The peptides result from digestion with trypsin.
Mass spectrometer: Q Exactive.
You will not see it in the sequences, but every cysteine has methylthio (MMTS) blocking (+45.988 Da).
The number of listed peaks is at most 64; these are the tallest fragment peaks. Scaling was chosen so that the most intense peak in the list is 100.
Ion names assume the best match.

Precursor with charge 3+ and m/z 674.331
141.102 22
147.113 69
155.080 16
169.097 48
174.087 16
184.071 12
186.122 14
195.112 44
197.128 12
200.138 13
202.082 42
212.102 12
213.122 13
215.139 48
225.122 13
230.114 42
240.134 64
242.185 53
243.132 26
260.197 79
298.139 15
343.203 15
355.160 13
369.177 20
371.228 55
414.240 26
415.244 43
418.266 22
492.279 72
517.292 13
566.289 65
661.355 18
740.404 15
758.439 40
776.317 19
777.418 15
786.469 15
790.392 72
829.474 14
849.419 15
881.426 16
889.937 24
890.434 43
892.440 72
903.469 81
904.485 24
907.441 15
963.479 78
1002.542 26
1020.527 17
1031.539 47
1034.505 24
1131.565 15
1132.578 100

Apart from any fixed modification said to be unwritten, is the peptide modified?
No, none.

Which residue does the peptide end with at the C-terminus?
Lysine (K).

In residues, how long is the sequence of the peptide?
A total of 19 residues.

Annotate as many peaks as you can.
147.11 is y1 +K, 260.20 is y2 +I, 418.27 is y4 +SA, 661.36 is y6 +QD, 790.39 is y7 +E, 903.47 is y8 +I, 1031.54 is y9 +Q, 1132.58 is y10 +T, 202.08 is b2 +NS, 776.32 is b8, 242.19 is y2-H2O, 184.07 is b2-H2O, 174.09 is a2

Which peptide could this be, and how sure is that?
NSTSSANNITQIEQDSAIK (very strong)